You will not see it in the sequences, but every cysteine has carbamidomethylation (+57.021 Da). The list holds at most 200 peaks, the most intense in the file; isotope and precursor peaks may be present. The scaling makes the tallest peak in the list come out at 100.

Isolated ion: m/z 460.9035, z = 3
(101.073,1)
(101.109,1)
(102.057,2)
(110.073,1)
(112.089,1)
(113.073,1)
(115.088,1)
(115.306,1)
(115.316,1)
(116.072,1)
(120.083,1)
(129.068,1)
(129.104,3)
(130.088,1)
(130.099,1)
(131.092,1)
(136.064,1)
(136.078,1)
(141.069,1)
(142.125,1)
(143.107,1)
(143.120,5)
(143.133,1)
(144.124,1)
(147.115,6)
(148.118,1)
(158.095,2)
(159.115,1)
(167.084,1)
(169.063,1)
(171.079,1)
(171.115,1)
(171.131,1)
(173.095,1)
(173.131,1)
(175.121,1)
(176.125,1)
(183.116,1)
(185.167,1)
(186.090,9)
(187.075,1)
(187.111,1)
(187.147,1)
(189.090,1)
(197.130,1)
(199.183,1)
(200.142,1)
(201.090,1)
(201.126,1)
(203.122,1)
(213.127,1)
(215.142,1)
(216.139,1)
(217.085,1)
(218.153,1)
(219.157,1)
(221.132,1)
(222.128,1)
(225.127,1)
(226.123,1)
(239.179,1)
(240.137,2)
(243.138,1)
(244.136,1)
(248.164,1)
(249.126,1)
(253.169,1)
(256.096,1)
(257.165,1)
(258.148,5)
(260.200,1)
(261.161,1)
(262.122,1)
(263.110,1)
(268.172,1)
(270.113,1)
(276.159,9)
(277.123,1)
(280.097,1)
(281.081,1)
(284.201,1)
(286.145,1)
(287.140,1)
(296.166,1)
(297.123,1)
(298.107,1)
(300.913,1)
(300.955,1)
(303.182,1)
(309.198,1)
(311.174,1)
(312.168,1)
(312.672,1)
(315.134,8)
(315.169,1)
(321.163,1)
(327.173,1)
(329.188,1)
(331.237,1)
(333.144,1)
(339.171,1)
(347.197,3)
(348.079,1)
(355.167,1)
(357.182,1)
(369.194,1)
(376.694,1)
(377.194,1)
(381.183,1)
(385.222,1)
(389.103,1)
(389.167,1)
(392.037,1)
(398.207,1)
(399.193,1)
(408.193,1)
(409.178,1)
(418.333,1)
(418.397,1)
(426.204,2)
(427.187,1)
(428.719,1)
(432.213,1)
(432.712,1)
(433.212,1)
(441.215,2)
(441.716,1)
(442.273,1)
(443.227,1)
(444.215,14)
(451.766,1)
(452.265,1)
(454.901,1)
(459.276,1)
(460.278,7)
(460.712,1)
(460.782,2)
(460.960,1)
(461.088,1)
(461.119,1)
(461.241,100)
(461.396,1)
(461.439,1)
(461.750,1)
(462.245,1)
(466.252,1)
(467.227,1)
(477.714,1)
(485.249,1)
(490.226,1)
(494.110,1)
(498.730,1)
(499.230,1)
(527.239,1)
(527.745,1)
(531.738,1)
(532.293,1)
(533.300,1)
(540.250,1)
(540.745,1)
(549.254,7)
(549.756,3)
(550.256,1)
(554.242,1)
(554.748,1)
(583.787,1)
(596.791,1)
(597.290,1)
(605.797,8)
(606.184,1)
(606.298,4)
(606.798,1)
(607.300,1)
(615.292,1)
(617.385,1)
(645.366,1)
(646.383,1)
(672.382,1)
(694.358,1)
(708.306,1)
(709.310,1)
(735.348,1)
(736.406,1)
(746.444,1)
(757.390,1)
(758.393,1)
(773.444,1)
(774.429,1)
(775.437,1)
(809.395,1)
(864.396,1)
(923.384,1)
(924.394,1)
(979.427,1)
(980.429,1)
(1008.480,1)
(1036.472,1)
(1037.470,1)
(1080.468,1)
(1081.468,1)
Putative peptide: GLITDEERYER
Posterior probability: 90%
Mods: none | Share of listed intensity explained: 18% | Bonds covered: 8 of 10 | Measured neutral mass: 1379.689 Da | Stretches of unproven order: G1-L2, Y9-E10
What each peak is: 102.057 is E immonium, 112.089 is R-NH3 immonium, 136.078 is Y immonium, 143.120 is a2, 144.124 is a2+i, 158.095 is y1-NH3, 171.115 is b2, 175.121 is y1, 176.125 is y1+i, 284.201 is b3, 287.140 is y2-NH3, 312.168 is y4²⁺, 312.672 is y4²⁺+i, 376.694 is y5²⁺, 377.194 is y5²⁺+i, 432.213 is y6-H2O²⁺, 432.712 is y6-H2O²⁺+i, 433.212 is y6-H2O²⁺+2i, 441.215 is y6²⁺, 441.716 is y6²⁺+i, 454.901 is prec-H2O³⁺, 467.227 is y3, 498.730 is y7²⁺, 499.230 is y7²⁺+i, 540.250 is y8-H2O²⁺, 540.745 is y8-NH3²⁺, 549.254 is y8²⁺, 549.756 is y8²⁺+i, 550.256 is y8²⁺+2i, 596.791 is y9-H2O²⁺, 597.290 is y9-H2O²⁺+i, 605.797 is y9²⁺, 606.298 is y9²⁺+i, 606.798 is y9²⁺+2i, 607.300 is y9²⁺+3i, 735.348 is y5-NH3, 864.396 is y6-NH3, 979.427 is y7-NH3, 980.429 is y7-NH3+i, 1080.468 is y8-NH3, 1081.468 is y8-NH3+i

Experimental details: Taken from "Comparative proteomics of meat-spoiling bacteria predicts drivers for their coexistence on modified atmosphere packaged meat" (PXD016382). Sample details: material: bacterial cells; medium: meat simulation medium; time: exponential growth phase. Proteolysis was carried out with trypsin. MS instrument: Q Exactive HF-X | fragmentation: HCD.